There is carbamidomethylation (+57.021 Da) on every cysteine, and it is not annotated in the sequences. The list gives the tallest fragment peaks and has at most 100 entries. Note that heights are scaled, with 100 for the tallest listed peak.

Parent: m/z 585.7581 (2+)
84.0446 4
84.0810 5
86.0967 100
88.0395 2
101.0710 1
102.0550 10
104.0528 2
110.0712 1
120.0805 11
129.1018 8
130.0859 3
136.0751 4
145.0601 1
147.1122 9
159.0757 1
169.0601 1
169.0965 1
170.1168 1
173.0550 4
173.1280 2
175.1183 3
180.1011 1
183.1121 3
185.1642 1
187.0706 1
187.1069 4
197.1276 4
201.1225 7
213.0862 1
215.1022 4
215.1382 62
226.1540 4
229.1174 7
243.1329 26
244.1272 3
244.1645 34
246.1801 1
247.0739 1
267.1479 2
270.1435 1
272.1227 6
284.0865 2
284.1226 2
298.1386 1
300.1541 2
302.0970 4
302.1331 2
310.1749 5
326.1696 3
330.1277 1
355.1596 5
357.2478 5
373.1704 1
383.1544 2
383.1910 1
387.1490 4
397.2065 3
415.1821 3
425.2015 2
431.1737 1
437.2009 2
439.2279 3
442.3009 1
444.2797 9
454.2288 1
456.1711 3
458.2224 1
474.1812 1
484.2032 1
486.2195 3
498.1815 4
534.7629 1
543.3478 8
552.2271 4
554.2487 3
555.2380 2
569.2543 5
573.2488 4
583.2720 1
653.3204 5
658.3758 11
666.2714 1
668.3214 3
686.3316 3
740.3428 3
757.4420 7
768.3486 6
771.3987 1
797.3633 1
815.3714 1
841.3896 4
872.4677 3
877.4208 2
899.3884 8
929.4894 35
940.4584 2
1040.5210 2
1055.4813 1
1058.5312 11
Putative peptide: DGVMDVDTYR
Match probability: 90%
Alternative assignments: n/a
Modified residues: none | Formula: C48H75N13O19S | Precursor error: -0.5 ppm | Intensity explained: 9% | Backbone bonds with an ion: 8 of 9 | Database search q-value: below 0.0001 | Protein match: Complement component C9 (c9, A0A671XHX8) | Measured neutral mass: 1169.502 Da | Stretches of unproven order: T8-Y9
Matched peaks: [(88.0395, "a1"), (104.0528, "Imm-M"), (136.0751, "Imm-Y"), (145.0601, "a2"), (173.0550, "b2"), (175.1183, "y1"), (244.1272, "a3"), (272.1227, "b3"), (439.2279, "y3"), (554.2487, "y4"), (653.3204, "y5"), (768.3486, "y6"), (899.3884, "y7"), (1055.4813, "y9")]
Apparently also in the isolation window: LDVTSVEDYK (2+), giving y1 147.1122, b2 229.1174, y2 310.1749, y3 425.2015, y6 740.3428, y7 841.3896, y8 940.4584

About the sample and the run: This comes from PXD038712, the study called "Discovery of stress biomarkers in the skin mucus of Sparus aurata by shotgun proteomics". The sample is from Sparus aurata. Conditions of this sample: material: skin mucus; treatment: hypoxia. Cleavage enzyme: trypsin. These spectra were measured on Q Exactive.